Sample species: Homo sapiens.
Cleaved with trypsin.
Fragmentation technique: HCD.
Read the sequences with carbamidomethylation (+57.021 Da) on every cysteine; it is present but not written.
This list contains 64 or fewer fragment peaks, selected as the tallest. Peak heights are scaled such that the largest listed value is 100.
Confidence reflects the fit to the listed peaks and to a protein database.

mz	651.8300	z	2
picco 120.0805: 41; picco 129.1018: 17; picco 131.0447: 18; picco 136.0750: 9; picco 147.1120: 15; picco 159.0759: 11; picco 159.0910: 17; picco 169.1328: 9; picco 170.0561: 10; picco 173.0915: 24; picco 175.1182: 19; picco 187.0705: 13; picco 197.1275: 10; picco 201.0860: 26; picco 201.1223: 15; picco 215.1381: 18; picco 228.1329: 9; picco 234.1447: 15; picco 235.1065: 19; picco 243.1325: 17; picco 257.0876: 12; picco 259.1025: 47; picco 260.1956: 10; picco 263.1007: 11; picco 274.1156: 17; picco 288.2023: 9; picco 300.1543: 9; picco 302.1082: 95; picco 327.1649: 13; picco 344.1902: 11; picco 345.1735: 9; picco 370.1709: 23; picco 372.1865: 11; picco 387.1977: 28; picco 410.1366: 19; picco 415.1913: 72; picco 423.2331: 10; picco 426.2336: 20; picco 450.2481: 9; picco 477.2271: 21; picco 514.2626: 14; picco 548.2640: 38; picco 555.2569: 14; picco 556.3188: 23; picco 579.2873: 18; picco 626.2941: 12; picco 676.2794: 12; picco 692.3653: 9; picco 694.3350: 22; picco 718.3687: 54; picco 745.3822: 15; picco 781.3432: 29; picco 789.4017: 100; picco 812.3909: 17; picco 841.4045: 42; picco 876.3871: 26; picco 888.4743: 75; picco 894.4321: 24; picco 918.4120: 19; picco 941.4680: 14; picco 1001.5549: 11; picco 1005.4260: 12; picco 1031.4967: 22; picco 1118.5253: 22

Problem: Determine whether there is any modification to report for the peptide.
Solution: Yes. To report: carbamylation on the N-terminus.

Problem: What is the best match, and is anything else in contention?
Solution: {"[Carbamyl]-SGNIVAGIANESK": "90%"}

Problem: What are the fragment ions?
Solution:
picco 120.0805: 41 none; picco 129.1018: 17 y1-H2O; picco 131.0447: 18 b1; picco 136.0750: 9 none; picco 147.1120: 15 y1; picco 159.0759: 11 none; picco 159.0910: 17 none; picco 169.1328: 9 none; picco 170.0561: 10 b2-H2O; picco 173.0915: 24 none; picco 175.1182: 19 none; picco 187.0705: 13 none; picco 197.1275: 10 none; picco 201.0860: 26 none; picco 201.1223: 15 none; picco 215.1381: 18 none; picco 228.1329: 9 int VAG; picco 234.1447: 15 y2; picco 235.1065: 19 none; picco 243.1325: 17 none; picco 257.0876: 12 none; picco 259.1025: 47 none; picco 260.1956: 10 none; picco 263.1007: 11 none; picco 274.1156: 17 a3; picco 288.2023: 9 none; picco 300.1543: 9 none; picco 302.1082: 95 b3; picco 327.1649: 13 none; picco 344.1902: 11 none; picco 345.1735: 9 y3-H2O; picco 370.1709: 23 none; picco 372.1865: 11 none; picco 387.1977: 28 a4; picco 410.1366: 19 none; picco 415.1913: 72 b4; picco 423.2331: 10 none; picco 426.2336: 20 none; picco 450.2481: 9 none; picco 477.2271: 21 y4; picco 514.2626: 14 b5; picco 548.2640: 38 y5; picco 555.2569: 14 none; picco 556.3188: 23 none; picco 579.2873: 18 none; picco 626.2941: 12 none; picco 676.2794: 12 none; picco 692.3653: 9 none; picco 694.3350: 22 none; picco 718.3687: 54 y7; picco 745.3822: 15 none; picco 781.3432: 29 none; picco 789.4017: 100 y8; picco 812.3909: 17 none; picco 841.4045: 42 none; picco 876.3871: 26 none; picco 888.4743: 75 y9; picco 894.4321: 24 none; picco 918.4120: 19 none; picco 941.4680: 14 none; picco 1001.5549: 11 y10; picco 1005.4260: 12 none; picco 1031.4967: 22 none; picco 1118.5253: 22 none

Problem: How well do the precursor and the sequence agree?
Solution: Using the theoretical m/z of 651.8360, one obtains an error of -9.3 ppm.